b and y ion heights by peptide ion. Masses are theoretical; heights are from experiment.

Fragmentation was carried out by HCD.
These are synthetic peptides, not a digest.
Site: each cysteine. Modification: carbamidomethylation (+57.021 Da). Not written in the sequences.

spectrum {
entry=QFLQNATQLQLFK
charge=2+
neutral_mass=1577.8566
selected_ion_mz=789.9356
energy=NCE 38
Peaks
Ion at 147.113, int. 65 = y1
Ion at 276.134, int. 89 = b2
Ion at 294.181, int. 100 = y2
Ion at 389.218, int. 91 = b3
Ion at 407.265, int. 58 = y3
Ion at 535.324, int. 47 = y4
Ion at 648.408, int. 47 = y5
Ion at 702.357, int. 4 = b6
Ion at 776.466, int. 20 = y6
Ion at 803.405, int. 5 = b7
Ion at 877.514, int. 38 = y7
Ion at 948.551, int. 29 = y8
Ion at 1044.547, int. 5 = b9
Ion at 1062.594, int. 31 = y9
Ion at 1190.653, int. 9 = y10
Ion at 1303.737, int. 11 = y11
}

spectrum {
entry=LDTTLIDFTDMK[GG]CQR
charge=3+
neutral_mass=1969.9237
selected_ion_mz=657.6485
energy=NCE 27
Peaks
Ion at 175.119, int. 16 = y1
Ion at 229.118, int. 99 = b2
Ion at 303.178, int. 12 = y2
Ion at 330.166, int. 14 = b3
Ion at 353.177, int. 7 = y4^2
Ion at 418.697, int. 17 = y5^2
Ion at 431.214, int. 25 = b4
Ion at 463.208, int. 61 = y3
Ion at 476.210, int. 8 = y6^2
Ion at 526.734, int. 18 = y7^2
Ion at 544.298, int. 25 = b5
Ion at 600.268, int. 31 = y8^2
Ion at 705.346, int. 59 = y4
Ion at 714.324, int. 100 = y10^2
Ion at 770.866, int. 71 = y11^2
Ion at 821.390, int. 36 = y12^2
Ion at 836.387, int. 36 = y5
Ion at 871.914, int. 55 = y13^2
Ion at 929.427, int. 21 = y14^2
Ion at 951.414, int. 65 = y6
Ion at 1052.461, int. 66 = y7
Ion at 1199.530, int. 39 = y8
Ion at 1314.557, int. 89 = y9
Ion at 1427.641, int. 22 = y10
}

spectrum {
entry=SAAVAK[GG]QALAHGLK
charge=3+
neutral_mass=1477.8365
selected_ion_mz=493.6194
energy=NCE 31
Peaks
Ion at 147.113, int. 9 = y1
Ion at 159.076, int. 61 = b2
Ion at 230.114, int. 35 = b3
Ion at 260.197, int. 3 = y2
Ion at 317.218, int. 15 = y3
Ion at 319.703, int. 3 = y6^2
Ion at 329.182, int. 6 = b4
Ion at 454.277, int. 16 = y4
Ion at 525.314, int. 28 = y5
Ion at 540.320, int. 32 = y9^2
Ion at 575.838, int. 94 = y10^2
Ion at 625.372, int. 50 = y11^2
Ion at 638.398, int. 20 = y6
Ion at 660.891, int. 100 = y12^2
Ion at 696.410, int. 11 = y13^2
Ion at 709.436, int. 29 = y7
Ion at 837.494, int. 35 = y8
Ion at 1079.632, int. 7 = y9
Ion at 1150.669, int. 8 = y10
}

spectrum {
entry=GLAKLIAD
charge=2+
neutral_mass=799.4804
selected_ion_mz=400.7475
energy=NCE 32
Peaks
Ion at 134.045, int. 100 = y1
Ion at 171.113, int. 56 = b2
Ion at 205.082, int. 51 = y2
Ion at 242.150, int. 13 = b3
Ion at 318.166, int. 5 = y3
Ion at 370.245, int. 20 = b4
Ion at 431.250, int. 4 = y4
Ion at 483.329, int. 71 = b5
Ion at 559.345, int. 14 = y5
Ion at 596.413, int. 39 = b6
Ion at 630.382, int. 44 = y6
Ion at 667.450, int. 6 = b7
}

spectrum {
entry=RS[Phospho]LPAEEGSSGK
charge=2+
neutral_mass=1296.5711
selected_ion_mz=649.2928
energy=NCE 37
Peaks
Ion at 147.113, int. 55 = y1
Ion at 204.134, int. 100 = y2
Ion at 291.166, int. 77 = y3
Ion at 324.107, int. 38 = b2
Ion at 367.665, int. 5 = b6^2
Ion at 378.198, int. 30 = y4
Ion at 431.201, int. 2 = y9^2
Ion at 432.187, int. 1 = b7^2
Ion at 435.220, int. 60 = y5
Ion at 437.191, int. 7 = b3
Ion at 460.697, int. 3 = b8^2
Ion at 534.244, int. 2 = b4
Ion at 564.262, int. 34 = y6
Ion at 571.242, int. 2 = y11^2
Ion at 605.281, int. 20 = b5
Ion at 693.305, int. 15 = y7
Ion at 734.323, int. 31 = b6
Ion at 764.342, int. 10 = y8
Ion at 861.395, int. 57 = y9
Ion at 863.366, int. 12 = b7
Ion at 920.387, int. 9 = b8
Ion at 974.479, int. 16 = y10
Ion at 1151.473, int. 4 = b11
}

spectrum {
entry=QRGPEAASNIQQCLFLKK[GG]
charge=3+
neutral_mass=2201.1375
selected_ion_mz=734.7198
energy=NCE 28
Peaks
Ion at 261.156, int. 44 = y1
Ion at 285.167, int. 5 = b2
Ion at 320.164, int. 5 = b6^2
Ion at 355.683, int. 16 = b7^2
Ion at 389.251, int. 70 = y2
Ion at 399.199, int. 9 = b8^2
Ion at 456.220, int. 51 = b9^2
Ion at 461.763, int. 4 = y6^2
Ion at 502.335, int. 47 = y3
Ion at 512.762, int. 40 = b10^2
Ion at 525.792, int. 6 = y7^2
Ion at 568.284, int. 27 = b5
Ion at 576.791, int. 18 = b11^2
Ion at 589.821, int. 11 = y8^2
Ion at 639.321, int. 20 = b6
Ion at 640.821, int. 28 = b12^2
Ion at 646.363, int. 10 = y9^2
Ion at 649.403, int. 59 = y4
Ion at 703.385, int. 4 = y10^2
Ion at 710.358, int. 39 = b7
Ion at 720.836, int. 18 = b13^2
Ion at 746.901, int. 4 = y11^2
Ion at 762.487, int. 40 = y5
Ion at 777.378, int. 10 = b14^2
Ion at 797.390, int. 24 = b8
Ion at 850.912, int. 8 = b15^2
Ion at 911.433, int. 100 = b9
Ion at 922.518, int. 61 = y6
Ion at 1024.517, int. 56 = b10
Ion at 1050.576, int. 51 = y7
Ion at 1152.576, int. 27 = b11
Ion at 1178.635, int. 44 = y8
Ion at 1280.634, int. 5 = b12
}

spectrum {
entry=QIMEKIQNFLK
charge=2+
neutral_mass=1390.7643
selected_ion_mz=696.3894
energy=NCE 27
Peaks
Ion at 147.113, int. 29 = y1
Ion at 242.150, int. 43 = b2
Ion at 260.197, int. 23 = y2
Ion at 373.190, int. 10 = b3
Ion at 407.265, int. 10 = y3
Ion at 445.777, int. 5 = y7^2
Ion at 493.260, int. 2 = b8^2
Ion at 502.233, int. 10 = b4
Ion at 510.298, int. 6 = y8^2
Ion at 521.308, int. 20 = y4
Ion at 566.795, int. 6 = b9^2
Ion at 575.818, int. 45 = y9^2
Ion at 623.337, int. 6 = b10^2
Ion at 630.328, int. 6 = b5
Ion at 632.360, int. 22 = y10^2
Ion at 649.367, int. 33 = y5
Ion at 743.412, int. 10 = b6
Ion at 762.451, int. 45 = y6
Ion at 871.471, int. 6 = b7
Ion at 890.546, int. 35 = y7
Ion at 1019.588, int. 39 = y8
Ion at 1132.582, int. 8 = b9
Ion at 1150.629, int. 100 = y9
Ion at 1245.666, int. 7 = b10
}

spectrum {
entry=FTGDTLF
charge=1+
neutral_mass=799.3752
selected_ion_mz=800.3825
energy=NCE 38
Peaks
Ion at 166.086, int. 100 = y1
Ion at 249.123, int. 99 = b2
Ion at 279.170, int. 38 = y2
Ion at 421.172, int. 72 = b4
Ion at 522.219, int. 56 = b5
Ion at 635.304, int. 39 = b6
}

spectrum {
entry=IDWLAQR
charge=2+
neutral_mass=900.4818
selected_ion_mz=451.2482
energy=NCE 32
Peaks
Ion at 175.119, int. 100 = y1
Ion at 229.118, int. 6 = b2
Ion at 303.178, int. 3 = y2
Ion at 374.215, int. 18 = y3
Ion at 487.299, int. 19 = y4
Ion at 673.378, int. 32 = y5
Ion at 788.405, int. 27 = y6
}

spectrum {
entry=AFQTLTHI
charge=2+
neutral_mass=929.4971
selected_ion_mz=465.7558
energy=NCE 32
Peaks
Ion at 132.102, int. 11 = y1
Ion at 219.113, int. 26 = b2
Ion at 242.150, int. 3 = y4^2
Ion at 269.161, int. 100 = y2
Ion at 347.171, int. 5 = b3
Ion at 370.208, int. 60 = y3
Ion at 483.293, int. 27 = y4
Ion at 584.340, int. 59 = y5
Ion at 712.399, int. 33 = y6
}

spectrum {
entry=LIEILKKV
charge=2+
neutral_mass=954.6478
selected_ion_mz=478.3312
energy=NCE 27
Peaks
Ion at 118.086, int. 4 = y1
Ion at 227.175, int. 47 = b2
Ion at 246.181, int. 11 = y2
Ion at 356.218, int. 16 = b3
Ion at 365.247, int. 9 = y6^2
Ion at 374.276, int. 11 = y3
Ion at 419.792, int. 2 = b7^2
Ion at 421.789, int. 17 = y7^2
Ion at 469.302, int. 7 = b4
Ion at 487.360, int. 11 = y4
Ion at 582.386, int. 2 = b5
Ion at 600.444, int. 22 = y5
Ion at 729.487, int. 100 = y6
Ion at 838.576, int. 4 = b7
Ion at 842.571, int. 12 = y7
}